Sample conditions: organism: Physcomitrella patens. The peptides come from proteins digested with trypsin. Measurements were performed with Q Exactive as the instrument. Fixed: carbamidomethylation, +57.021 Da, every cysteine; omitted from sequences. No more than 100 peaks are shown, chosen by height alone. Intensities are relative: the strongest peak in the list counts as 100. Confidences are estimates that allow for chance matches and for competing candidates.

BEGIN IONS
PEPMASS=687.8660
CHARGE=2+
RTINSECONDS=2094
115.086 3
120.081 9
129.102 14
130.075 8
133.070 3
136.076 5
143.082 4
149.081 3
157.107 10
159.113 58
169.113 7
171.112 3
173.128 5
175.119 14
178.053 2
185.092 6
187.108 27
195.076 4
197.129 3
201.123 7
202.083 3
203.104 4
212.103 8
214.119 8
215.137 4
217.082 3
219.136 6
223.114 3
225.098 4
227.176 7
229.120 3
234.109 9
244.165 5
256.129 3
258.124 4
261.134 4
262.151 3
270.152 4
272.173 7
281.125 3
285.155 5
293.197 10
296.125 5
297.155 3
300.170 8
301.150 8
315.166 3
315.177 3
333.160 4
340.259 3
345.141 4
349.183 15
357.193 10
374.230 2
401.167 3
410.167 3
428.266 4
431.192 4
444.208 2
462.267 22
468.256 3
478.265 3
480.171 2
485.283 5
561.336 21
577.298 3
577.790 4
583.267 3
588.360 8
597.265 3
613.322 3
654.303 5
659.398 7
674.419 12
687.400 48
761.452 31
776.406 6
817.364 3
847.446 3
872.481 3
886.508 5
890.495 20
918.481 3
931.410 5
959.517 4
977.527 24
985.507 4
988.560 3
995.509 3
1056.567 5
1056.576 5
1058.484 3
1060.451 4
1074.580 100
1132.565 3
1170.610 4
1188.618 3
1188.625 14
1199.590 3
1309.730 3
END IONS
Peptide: SVNPSESLVLSSR, near certain
Molecular formula: C57H99N17O22; Calculated monoisotopic mass: 1373.7151 Da; Share of listed intensity explained: 54%; Bond coverage: 11 of 12; Source protein: Large ribosomal subunit protein uL4c (LOC112285614, A0A2K1K8A5); Residues: 222-234; Order taken from the database: S1-V2
Matched peaks: 157.107 (y1-H2O), 159.113 (a2), 173.128 (internal SL-CO), 175.119 (y1), 185.092 (internal PS), 187.108 (b2), 201.123 (internal SL), 212.103 (internal NP), 214.119 (internal VN), 217.082 (internal SE), 262.151 (y2), 301.150 (b3), 349.183 (y3), 401.167 (internal PSES), 462.267 (y4), 561.336 (y5), 613.322 (internal PSESLV), 674.419 (y6), 761.452 (y7), 872.481 (y8-H2O), 890.495 (y8), 959.517 (y9-H2O), 977.527 (y9), 1056.567 (y10-H2O), 1074.580 (y10), 1170.610 (y11-H2O), 1188.625 (y11)